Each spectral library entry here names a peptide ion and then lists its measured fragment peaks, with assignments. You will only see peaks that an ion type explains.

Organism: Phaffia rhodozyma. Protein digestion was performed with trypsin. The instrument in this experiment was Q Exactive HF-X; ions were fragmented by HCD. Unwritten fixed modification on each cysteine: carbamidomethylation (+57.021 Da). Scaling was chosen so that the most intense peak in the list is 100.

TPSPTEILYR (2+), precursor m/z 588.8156
1. MZ=891.493 intensity=100 id=y7
2. MZ=199.108 intensity=65 id=b2
3. MZ=446.250 intensity=64 id=y7(2+)
4. MZ=978.524 intensity=57 id=y8
5. MZ=171.113 intensity=45 id=a2
6. MZ=136.076 intensity=32 id=imm(Y)
7. MZ=175.119 intensity=32 id=y1
8. MZ=794.437 intensity=29 id=y6
9. MZ=286.140 intensity=25 id=b3
10. MZ=157.097 intensity=24 id=internal PS-28
11. MZ=185.092 intensity=24 id=internal PS
12. MZ=693.395 intensity=19 id=y5
13. MZ=564.351 intensity=19 id=y4
14. MZ=480.760 intensity=19 id=y8-18(2+)
15. MZ=451.265 intensity=15 id=y3
16. MZ=538.291 intensity=12 id=y9(2+)
17. MZ=268.129 intensity=9 id=b3-18
Certainty: 0.99

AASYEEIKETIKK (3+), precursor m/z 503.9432
1. MZ=115.087 intensity=100 id=a2
2. MZ=129.102 intensity=92 id=y1-18
3. MZ=684.374 intensity=86 id=y11(2+)
4. MZ=143.082 intensity=69 id=b2
5. MZ=147.113 intensity=50 id=y1
6. MZ=136.076 intensity=46 id=imm(Y)
7. MZ=130.086 intensity=29 id=y1-17
8. MZ=640.858 intensity=29 id=y10(2+)
9. MZ=719.892 intensity=25 id=y12(2+)
10. MZ=559.327 intensity=25 id=y9(2+)
11. MZ=746.478 intensity=22 id=y6
12. MZ=275.208 intensity=22 id=y2
13. MZ=550.321 intensity=21 id=y9-18(2+)
14. MZ=1117.646 intensity=21 id=y9
15. MZ=988.605 intensity=19 id=y8
16. MZ=859.560 intensity=18 id=y7
17. MZ=618.381 intensity=17 id=y5
18. MZ=509.188 intensity=16 id=internal SYEE
19. MZ=675.370 intensity=12 id=y11-18(2+)
20. MZ=380.146 intensity=11 id=internal SYE
21. MZ=710.887 intensity=11 id=y12-18(2+)
22. MZ=489.340 intensity=11 id=y4
23. MZ=600.372 intensity=9 id=y5-18
Certainty: 0.99

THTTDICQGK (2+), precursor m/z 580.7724
1. MZ=239.114 intensity=100 id=b2
2. MZ=922.429 intensity=55 id=y8
3. MZ=571.767 intensity=30 id=precursor-18(2+)
4. MZ=821.382 intensity=22 id=y7
5. MZ=204.134 intensity=20 id=y2
6. MZ=521.242 intensity=17 id=y9-18(2+)
7. MZ=492.222 intensity=16 id=y4
8. MZ=605.307 intensity=15 id=y5
9. MZ=129.102 intensity=13 id=y1-18
10. MZ=530.248 intensity=13 id=y9(2+)
11. MZ=110.072 intensity=13 id=imm(H)
12. MZ=340.161 intensity=11 id=b3
13. MZ=332.193 intensity=10 id=y3
14. MZ=720.334 intensity=9 id=y6
15. MZ=211.119 intensity=9 id=a2
16. MZ=147.113 intensity=9 id=y1
17. MZ=315.166 intensity=8 id=y3-17
18. MZ=904.412 intensity=8 id=y8-18
19. MZ=221.103 intensity=6 id=b2-18
20. MZ=186.124 intensity=6 id=y2-18
21. MZ=556.236 intensity=5 id=b5
22. MZ=314.182 intensity=5 id=y3-18
23. MZ=651.310 intensity=5 id=b6-18
24. MZ=133.043 intensity=4 id=imm(C(cam))
25. MZ=130.087 intensity=4 id=y1-17
26. MZ=289.096 intensity=4 id=internal CQ
27. MZ=538.229 intensity=4 id=b5-18
28. MZ=431.214 intensity=3 id=internal TTDI
29. MZ=322.151 intensity=3 id=b3-18
30. MZ=669.322 intensity=3 id=b6
31. MZ=318.129 intensity=3 id=internal TTD
Certainty: 0.99